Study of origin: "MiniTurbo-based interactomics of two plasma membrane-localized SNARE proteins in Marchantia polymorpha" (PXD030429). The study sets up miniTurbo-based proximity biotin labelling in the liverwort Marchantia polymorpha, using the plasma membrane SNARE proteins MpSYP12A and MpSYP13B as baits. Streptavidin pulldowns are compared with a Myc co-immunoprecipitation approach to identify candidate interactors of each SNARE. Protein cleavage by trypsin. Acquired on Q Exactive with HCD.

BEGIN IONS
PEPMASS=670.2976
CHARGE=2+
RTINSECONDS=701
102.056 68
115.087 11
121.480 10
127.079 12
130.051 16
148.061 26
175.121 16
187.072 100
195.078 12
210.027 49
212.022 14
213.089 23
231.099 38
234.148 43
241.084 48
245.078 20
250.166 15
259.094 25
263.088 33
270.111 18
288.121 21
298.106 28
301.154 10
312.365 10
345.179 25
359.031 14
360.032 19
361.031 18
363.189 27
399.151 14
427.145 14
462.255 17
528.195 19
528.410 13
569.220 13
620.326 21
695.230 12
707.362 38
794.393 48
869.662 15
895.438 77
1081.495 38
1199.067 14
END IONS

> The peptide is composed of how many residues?
Residue count: 13.

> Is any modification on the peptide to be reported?
The answer is no.

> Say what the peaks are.
y2 +SK 234.148; y3 +E 363.189; y4 +V 462.255; y6 +SA 620.326; y7 +S 707.362; y8 +S 794.393; y9 +T 895.438; y11 +GE 1081.495; b2 +EE 259.094; y3-H2O 345.179; b2-H2O 241.084; b3-H2O 298.106; b4-H2O 427.145; b5-H2O 528.195; a1 102.056; a2 231.099; a3 288.121; EG internal 187.072

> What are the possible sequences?
EEGETSSSAVESK [0.99]